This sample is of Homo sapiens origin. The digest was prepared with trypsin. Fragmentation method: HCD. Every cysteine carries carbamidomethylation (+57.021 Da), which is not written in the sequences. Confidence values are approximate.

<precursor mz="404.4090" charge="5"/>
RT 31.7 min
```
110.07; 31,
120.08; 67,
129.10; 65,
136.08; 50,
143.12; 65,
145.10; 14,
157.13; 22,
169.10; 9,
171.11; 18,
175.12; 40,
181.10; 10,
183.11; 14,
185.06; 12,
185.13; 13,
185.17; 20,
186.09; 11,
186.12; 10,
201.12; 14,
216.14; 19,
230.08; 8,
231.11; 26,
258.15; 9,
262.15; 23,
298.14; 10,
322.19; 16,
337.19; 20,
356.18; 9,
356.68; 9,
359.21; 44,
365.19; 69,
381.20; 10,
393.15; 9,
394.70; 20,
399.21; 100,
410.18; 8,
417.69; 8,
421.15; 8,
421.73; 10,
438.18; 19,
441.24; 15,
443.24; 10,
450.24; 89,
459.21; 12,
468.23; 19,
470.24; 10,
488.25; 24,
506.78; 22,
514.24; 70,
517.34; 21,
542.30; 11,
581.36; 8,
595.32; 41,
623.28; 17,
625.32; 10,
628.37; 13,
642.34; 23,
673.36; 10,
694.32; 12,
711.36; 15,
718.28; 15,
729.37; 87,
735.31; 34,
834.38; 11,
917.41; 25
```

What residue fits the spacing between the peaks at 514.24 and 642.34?
The match is lysine (K): gap 128.10, residue mass 128.09.

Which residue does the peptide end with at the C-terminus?
That is arginine (R).

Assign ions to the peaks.
y1 = 175.12; y2 = 262.15; y3 = 399.21; y4 = 514.24; y5 = 642.34; y6 = 729.37; y6²⁺ = 365.19; y7²⁺ = 421.73; y8²⁺ = 450.24; y9²⁺ = 506.78; y10²⁺ = 542.30; b2 = 230.08; b4 = 438.18; b7 = 735.31; b8 = 834.38; b8²⁺ = 417.69; y3-H2O = 381.20; y6-H2O = 711.36; y6-H2O²⁺ = 356.18; y8-H2O²⁺ = 441.24; b4-NH3 = 421.15; b7-NH3 = 718.28; b9-H2O = 917.41; b9-H2O²⁺ = 459.21; a4 = 410.18; LG-CO internal = 143.12; AL-CO internal = 157.13; PA internal = 169.10; LG internal = 171.11; VT-H2O internal = 183.11; AL internal = 185.13; VT internal = 201.12; SK internal = 216.14; GIS internal = 258.15; PAE internal = 298.14; H immonium = 110.07

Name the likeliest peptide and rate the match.
DNAHPAEVTALGISKDHSR
ID confidence: confident

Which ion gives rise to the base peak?
The ion y3 gives the peak at m/z 399.21; it corresponds to the last 3 residues (HSR), charge 1+.